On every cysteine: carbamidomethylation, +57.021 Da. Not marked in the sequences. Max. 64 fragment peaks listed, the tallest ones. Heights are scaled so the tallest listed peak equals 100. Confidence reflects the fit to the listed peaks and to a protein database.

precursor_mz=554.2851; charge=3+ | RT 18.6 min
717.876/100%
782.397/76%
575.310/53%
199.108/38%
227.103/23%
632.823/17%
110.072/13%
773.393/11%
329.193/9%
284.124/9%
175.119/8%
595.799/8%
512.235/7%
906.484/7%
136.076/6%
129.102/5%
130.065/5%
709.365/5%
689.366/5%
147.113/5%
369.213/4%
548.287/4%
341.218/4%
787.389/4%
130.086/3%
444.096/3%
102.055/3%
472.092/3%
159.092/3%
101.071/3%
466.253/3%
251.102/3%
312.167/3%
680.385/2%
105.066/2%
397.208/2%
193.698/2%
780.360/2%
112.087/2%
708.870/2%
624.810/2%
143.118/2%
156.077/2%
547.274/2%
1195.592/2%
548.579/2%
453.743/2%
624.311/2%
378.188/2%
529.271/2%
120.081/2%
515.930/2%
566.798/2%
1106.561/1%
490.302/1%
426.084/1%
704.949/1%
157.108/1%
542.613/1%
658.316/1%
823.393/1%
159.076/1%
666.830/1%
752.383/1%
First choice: PEGIDSRPETLHPGR - high, 99%
Molecular formula: C70H113N23O24; Calculated mass: 1659.8329 Da; Precursor error: +0.4 ppm; Intensity explained: 83%; Source protein: Vitronectin (VTN, P04004); Protein's organism: Homo sapiens; Residues whose order the peaks leave open: S6-R7, P8-E9, T10-L11, P13-G14
Annotated peaks: 102.055 is Imm-E, 110.072 is Imm-H, 112.087 is Imm-R-NH3, 157.108 is y1-H2O, 175.119 is y1, 199.108 is a2, 227.103 is b2, 284.124 is b3, 312.167 is y3-NH3, 329.193 is y3, 369.213 is a4, 378.188 is b7++, 397.208 is b4, 453.743 is y8++, 466.253 is y4, 512.235 is b5, 566.798 is y10-NH3++, 575.310 is y10++, 624.311 is y11-NH3++, 624.810 is y11-NH3++ isotope, 632.823 is y11++, 658.316 is b12-NH3++, 666.830 is b12++, 680.385 is y6, 689.366 is y12++, 708.870 is y13-H2O++, 709.365 is y13-NH3++, 717.876 is y13++, 773.393 is y14-H2O++, 782.397 is y14++, 906.484 is y8, 1195.592 is b11

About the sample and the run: Sampled organism(s): Homo sapiens. The sample: material: blood plasma. Proteolytic enzyme: trypsin. Fragmentation | HCD.